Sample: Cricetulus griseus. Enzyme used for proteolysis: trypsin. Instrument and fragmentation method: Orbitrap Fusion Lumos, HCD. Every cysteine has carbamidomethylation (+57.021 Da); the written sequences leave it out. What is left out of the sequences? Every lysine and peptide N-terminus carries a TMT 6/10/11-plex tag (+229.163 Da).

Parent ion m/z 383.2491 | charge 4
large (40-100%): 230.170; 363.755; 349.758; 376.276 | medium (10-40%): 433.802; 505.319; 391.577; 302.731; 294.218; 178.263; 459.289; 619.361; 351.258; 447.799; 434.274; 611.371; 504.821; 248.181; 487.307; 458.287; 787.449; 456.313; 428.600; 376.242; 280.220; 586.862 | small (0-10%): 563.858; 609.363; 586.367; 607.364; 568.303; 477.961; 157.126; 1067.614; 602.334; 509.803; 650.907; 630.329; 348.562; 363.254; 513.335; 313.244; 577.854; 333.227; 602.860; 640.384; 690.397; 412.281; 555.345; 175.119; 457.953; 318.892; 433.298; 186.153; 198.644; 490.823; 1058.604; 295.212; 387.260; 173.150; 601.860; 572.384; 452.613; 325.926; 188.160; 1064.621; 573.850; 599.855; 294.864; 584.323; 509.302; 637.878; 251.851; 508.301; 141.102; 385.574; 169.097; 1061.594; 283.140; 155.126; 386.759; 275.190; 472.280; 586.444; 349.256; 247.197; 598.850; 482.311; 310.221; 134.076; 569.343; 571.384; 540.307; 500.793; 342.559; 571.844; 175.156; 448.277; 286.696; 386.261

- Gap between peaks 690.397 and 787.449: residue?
  The separation is 97.052, consistent with proline (P) at residue mass 97.053.

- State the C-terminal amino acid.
  K, lysine.

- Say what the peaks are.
  376.276 → y1 +K
505.319 → y2 +E
619.361 → y3 +N
690.397 → y4 +A
787.449 → y5 +P
472.280 → y6++ +R
294.218 → b1++ +K
456.313 → b4++ +RPA
513.335 → b5++ +N
342.559 → b5+++
577.854 → b6++ +E
385.574 → b6+++
487.307 → y2-H2O
602.334 → y3-NH3
363.755 → b2-NH3++
412.281 → b3-NH3++
447.799 → b4-NH3++
504.821 → b5-NH3++
569.343 → b6-NH3++
283.140 → int(PAN)
230.170 → intact tag

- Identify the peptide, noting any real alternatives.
  KRPANEK
Chance of being right: 99%

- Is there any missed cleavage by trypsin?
  1, located after K1.